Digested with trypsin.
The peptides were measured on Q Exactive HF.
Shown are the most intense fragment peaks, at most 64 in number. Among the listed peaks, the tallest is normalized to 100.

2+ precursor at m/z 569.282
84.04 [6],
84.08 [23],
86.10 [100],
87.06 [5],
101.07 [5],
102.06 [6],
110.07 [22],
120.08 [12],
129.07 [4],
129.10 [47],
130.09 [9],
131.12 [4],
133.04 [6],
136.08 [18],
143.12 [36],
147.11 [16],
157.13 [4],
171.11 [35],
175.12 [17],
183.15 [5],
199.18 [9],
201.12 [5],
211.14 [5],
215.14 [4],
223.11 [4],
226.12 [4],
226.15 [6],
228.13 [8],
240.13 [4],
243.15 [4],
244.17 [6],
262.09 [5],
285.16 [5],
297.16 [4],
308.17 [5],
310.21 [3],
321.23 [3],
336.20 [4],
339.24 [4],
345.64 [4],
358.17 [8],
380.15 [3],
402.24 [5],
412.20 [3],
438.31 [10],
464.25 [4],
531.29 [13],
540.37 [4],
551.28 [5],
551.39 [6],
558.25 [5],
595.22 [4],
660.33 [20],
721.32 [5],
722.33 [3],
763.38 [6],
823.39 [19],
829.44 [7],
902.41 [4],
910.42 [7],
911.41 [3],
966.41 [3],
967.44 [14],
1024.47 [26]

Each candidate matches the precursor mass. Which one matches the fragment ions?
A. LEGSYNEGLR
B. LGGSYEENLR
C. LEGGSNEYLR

B = LGGSYEENLR. Totals of matched b and y ions: 2 for A, 11 for B and 3 for C.

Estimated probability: 99%
Fragment assignments: y1 = 175.12, y3 = 402.24, y4 = 531.29, y5 = 660.33, y6 = 823.39, y6^2 = 412.20, y7 = 910.42, y8 = 967.44, y9 = 1024.47, b2 = 171.11, b3 = 228.13, b4-H2O = 297.16, a2 = 143.12, imm(E-H2O) = 84.04, imm(L/I) = 86.10, imm(N) = 87.06, imm(E) = 102.06, imm(Y) = 136.08